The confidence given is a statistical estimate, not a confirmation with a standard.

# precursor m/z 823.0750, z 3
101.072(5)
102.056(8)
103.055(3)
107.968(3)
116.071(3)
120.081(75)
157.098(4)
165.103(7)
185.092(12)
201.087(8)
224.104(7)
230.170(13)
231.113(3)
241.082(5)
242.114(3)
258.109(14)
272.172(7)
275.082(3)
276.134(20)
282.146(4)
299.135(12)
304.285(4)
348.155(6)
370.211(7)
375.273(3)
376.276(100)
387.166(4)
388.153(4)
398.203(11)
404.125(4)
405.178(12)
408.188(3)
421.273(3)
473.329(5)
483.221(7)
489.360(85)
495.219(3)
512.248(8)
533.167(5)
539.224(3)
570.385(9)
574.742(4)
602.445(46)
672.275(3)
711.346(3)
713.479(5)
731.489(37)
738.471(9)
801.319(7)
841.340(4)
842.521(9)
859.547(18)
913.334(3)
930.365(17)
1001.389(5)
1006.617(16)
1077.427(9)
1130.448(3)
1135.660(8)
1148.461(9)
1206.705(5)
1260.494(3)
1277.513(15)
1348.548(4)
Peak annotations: 376.276 y1 | 489.360 y2 | 602.445 y3 | 731.489 y4 | 859.547 y5 | 1006.617 y6 | 1135.660 y7 | 1206.705 y8 | 185.092 b2 | 282.146 b3 | 483.221 b6 | 713.479 y4-18 | 842.521 y5-17 | 421.273 y5-18^2 | 408.188 b5-18 | 157.098 a2 | 201.087 int(AE) | 224.104 int(PSG-18) | 242.114 int(PSG) | 258.109 int(QE) | 275.082 int(NC[Carbamidomethyl]) | 276.134 int(FQ) | 299.135 int(PSGG) | 348.155 int(EFA) | 387.166 int(EFQ-18) | 398.203 int(PSGGV) | 404.125 int(NC[Carbamidomethyl]E) | 405.178 int(EFQ) | 512.248 int(PSGGVN) | 533.167 int(NC[Carbamidomethyl]EE) | 101.072 imm(Q) | 102.056 imm(E) | 120.081 imm(F) | 230.170 intact tag
Suggested sequence: [Acetyl]-AAPSGGVNC[Carbamidomethyl]EEFAEFQELLK[TMT6plex] - 99%
Modifications: acetylation on the N-terminus, carbamidomethylation on C9 and a TMT 6/10/11-plex tag on K20
Chemical formula: C106[13C]4H168N25[15N]O36S
Matched intensity: 78%
Backbone bonds with an ion: 11 of 19
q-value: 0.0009
Protein's organism: Rattus norvegicus
Order taken from the database: A1-A2, S4-G6, V7-F12

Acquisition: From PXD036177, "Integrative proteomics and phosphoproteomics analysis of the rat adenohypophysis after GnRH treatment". Sample from Rattus norvegicus. The proteins had been digested by trypsin. Run on Q Exactive HF, fragmented with HCD.